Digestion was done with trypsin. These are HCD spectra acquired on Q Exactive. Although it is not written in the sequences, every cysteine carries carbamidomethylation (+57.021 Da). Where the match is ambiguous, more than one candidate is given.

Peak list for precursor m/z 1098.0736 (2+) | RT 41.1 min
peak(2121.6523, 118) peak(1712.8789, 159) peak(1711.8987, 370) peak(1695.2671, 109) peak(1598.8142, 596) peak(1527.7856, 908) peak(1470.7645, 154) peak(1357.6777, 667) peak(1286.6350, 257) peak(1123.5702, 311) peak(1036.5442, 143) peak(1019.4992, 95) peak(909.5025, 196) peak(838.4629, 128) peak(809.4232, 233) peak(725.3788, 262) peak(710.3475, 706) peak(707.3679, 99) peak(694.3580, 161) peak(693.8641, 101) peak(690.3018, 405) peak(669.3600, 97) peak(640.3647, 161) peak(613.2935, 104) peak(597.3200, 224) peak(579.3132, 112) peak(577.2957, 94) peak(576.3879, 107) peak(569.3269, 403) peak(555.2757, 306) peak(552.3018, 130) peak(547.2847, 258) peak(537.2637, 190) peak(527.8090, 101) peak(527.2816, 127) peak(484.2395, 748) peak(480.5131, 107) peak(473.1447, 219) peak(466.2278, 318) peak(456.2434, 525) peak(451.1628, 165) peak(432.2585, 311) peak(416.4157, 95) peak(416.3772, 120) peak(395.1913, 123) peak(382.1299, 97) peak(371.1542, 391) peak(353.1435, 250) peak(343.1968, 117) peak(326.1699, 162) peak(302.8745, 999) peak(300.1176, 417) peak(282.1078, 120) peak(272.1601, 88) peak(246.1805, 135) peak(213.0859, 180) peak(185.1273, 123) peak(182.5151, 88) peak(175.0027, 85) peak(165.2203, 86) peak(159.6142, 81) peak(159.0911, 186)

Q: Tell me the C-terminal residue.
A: Lysine, K.

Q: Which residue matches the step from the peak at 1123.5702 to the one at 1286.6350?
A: The interval measures 163.0648 and matches tyrosine (Y), residue mass 163.0633.

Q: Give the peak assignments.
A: imm. W = 159.09, internal AL = 185.13, internal PD = 213.09, y2 = 246.18, internal SAL = 272.16, internal PDS-18 = 282.11, internal PDS = 300.12, b3 = 326.17, internal SALA = 343.20, internal PDSA = 371.15, b4-18 = 395.19, y3 = 432.26, a5 = 456.24, b5-18 = 466.23, b5 = 484.24, y4 = 547.28, internal PDSALA = 555.28, a6 = 569.33, b6-18 = 579.31, b6 = 597.32, b8-18 = 707.37, y5 = 710.35, b8 = 725.38, y6 = 809.42, b9 = 838.46, b10 = 909.50, y8 = 1036.54, y9 = 1123.57, y10 = 1286.64, y11 = 1357.68, y12 = 1470.76, y13 = 1527.79, y14 = 1598.81, y15 = 1711.90

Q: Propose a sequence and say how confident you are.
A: LPDSALAGLAYSNLVYDWVK (99%)

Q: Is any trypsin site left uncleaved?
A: Zero missed sites.

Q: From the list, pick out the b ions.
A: b3, b5, b6, b8, b9 and b10.